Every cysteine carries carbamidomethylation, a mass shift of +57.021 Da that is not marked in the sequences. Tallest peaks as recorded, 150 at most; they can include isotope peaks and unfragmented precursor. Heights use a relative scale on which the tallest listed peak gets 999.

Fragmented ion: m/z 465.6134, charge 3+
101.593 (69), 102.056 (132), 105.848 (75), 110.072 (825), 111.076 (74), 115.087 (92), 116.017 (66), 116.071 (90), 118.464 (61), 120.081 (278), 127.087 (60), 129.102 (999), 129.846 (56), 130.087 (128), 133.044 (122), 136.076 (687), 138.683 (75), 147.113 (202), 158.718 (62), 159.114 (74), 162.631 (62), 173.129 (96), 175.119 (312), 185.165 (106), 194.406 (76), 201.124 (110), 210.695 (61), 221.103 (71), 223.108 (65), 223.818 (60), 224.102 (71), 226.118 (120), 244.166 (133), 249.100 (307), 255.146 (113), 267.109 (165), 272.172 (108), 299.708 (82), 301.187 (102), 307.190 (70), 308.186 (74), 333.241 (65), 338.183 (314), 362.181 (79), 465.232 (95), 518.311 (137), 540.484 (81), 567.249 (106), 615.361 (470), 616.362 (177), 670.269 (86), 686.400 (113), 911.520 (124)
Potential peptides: {"IKKNPQAPFVPR": "99%"}
Matched intensity: 23%
Bonds covered: 6 of 11
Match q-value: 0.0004
From protein: Alpha-1,4 glucan phosphorylase (RRG08_001256, A0AAE1B8T0)
Residues: 591-602
Measured neutral mass: 1393.818 Da
Identified fragments: 175.119 (y1 +R) | 272.172 (y2 +P) | 518.311 (y4 +FV) | 615.361 (y5 +P) | 308.186 (y5^2) | 686.400 (y6 +A) | 911.520 (y8 +PQ) | 255.146 (y2-NH3) | 120.081 (F immonium) | 616.362 (y5 M+1)

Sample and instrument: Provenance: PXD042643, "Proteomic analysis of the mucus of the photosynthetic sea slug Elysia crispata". The specimen is from Elysia crispata. Conditions of this sample: material: mucus; time: adult. Cleaved with trypsin. The spectra come from Q Exactive, and fragmentation was by HCD.